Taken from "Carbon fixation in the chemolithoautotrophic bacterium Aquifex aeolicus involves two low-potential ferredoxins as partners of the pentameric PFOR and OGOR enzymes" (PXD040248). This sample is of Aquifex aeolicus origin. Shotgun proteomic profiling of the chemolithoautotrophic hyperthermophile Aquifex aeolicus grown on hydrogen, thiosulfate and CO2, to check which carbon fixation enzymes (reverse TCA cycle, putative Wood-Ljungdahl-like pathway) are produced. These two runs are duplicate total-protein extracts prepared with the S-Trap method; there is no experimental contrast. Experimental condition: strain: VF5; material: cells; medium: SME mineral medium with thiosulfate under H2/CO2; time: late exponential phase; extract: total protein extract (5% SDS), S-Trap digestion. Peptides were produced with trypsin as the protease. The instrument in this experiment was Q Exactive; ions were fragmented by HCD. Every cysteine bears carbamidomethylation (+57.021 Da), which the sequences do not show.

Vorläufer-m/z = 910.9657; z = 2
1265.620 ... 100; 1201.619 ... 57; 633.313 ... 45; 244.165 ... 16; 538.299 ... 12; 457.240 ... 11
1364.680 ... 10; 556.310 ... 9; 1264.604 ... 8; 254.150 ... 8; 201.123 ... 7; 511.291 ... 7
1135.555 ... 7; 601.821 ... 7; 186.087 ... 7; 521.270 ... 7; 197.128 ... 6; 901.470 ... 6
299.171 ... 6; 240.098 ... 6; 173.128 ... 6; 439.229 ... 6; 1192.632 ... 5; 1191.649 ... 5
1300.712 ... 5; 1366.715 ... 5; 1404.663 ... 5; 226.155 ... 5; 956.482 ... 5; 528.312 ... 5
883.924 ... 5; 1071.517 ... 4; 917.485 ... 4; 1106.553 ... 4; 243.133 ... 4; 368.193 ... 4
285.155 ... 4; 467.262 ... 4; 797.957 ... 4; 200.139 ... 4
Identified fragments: 173.128 (internal SL-CO), 186.087 (internal GQ), 197.128 (internal VP), 201.123 (internal SL), 244.165 (a3), 254.150 (b3-H2O), 285.155 (internal GQV), 299.171 (internal LGQ), 439.229 (b5-H2O), 457.240 (b5), 528.312 (a6), 538.299 (b6-H2O), 556.310 (b6), 633.313 (y11++), 956.482 (y8), 1071.517 (y9), 1135.555 (b12-NH3), 1201.619 (y11-CH4SO), 1265.620 (y11), 1364.680 (y12)
Suggested sequence: ASLGQVPPDLSSM(+15.99)YLAR [fairly confident]
PTMs: oxidation on M13 | Theoretical neutral mass: 1819.9138 Da | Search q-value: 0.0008 | Protein: Cytochrome c (cyc, O66458) | Location: 134-150 | Organism: Aquifex aeolicus | Neutral mass: 1819.917 Da